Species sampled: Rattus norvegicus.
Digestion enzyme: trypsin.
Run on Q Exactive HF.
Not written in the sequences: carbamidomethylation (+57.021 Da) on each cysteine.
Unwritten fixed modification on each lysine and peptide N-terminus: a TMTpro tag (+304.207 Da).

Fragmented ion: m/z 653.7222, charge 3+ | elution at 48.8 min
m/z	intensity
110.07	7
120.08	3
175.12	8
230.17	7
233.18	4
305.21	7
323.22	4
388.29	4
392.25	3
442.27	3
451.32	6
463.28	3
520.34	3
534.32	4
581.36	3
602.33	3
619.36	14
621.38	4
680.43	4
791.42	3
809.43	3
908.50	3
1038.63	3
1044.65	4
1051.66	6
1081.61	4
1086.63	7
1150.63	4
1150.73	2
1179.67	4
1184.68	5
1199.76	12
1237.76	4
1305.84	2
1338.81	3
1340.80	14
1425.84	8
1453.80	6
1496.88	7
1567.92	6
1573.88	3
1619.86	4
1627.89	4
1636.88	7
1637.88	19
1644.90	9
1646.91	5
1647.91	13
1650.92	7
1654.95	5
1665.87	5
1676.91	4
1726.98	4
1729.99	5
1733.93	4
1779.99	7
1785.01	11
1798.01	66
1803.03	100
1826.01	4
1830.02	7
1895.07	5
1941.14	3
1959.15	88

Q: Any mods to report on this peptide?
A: The answer is no.

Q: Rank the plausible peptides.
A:
1. SAASTSVKPIFSR 99%

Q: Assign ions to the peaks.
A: 120.08 [imm(F)], 175.12 [y1], 305.21 [tag ion], 392.25 [b1], 463.28 [b2], 534.32 [b3], 602.33 [y5-NH3], 619.36 [y5], 791.42 [b6-H2O], 809.43 [b6], 908.50 [b7], 1051.66 [y6], 1150.73 [y7], 1237.76 [y8], 1338.81 [y9], 1340.80 [b8], 1425.84 [y10], 1496.88 [y11], 1567.92 [y12], 1959.15 [precursor]